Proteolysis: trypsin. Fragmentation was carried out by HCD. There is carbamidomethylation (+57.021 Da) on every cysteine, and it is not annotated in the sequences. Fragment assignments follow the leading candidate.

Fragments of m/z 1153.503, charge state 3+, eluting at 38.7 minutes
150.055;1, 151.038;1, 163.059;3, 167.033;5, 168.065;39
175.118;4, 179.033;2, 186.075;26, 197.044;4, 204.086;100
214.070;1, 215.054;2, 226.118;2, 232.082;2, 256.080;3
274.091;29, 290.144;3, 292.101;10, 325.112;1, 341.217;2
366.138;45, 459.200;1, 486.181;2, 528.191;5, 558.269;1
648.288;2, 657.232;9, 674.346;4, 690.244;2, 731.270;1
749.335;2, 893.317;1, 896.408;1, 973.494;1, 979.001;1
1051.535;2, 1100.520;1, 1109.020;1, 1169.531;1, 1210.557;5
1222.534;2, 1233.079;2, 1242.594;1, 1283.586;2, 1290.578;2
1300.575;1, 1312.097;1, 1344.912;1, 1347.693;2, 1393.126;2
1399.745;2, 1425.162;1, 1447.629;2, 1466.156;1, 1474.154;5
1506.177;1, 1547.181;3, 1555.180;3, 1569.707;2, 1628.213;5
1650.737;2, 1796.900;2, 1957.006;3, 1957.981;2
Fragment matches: 175.118 (y1 +R), 290.144 (y2 +D), 648.288 (y6), 749.335 (y7 +T), 896.408 (y8 +F), 973.494 (b11), 168.065 (ox HexNAc-2H2O), 186.075 (ox HexNAc-H2O), 204.086 (ox HexNAc), 366.138 (ox HexHexNAc), 528.191 (ox Hex2HexNAc), 1109.020 (Y0++), 1210.557 (Y1++), 1283.586 (Y1+Fuc++), 1312.097 (Y2++), 1393.126 (Y3++), 1474.154 (Y4++), 1555.180 (Y5++)
Proposed sequence: SLGSGGSVSQLFSNFTGSVDDR plus an N-glycan near 1241 Da; its composition is open
Conf.: very likely, 90%
Close rivals: none found
Precursor neutral mass: 3457.487 Da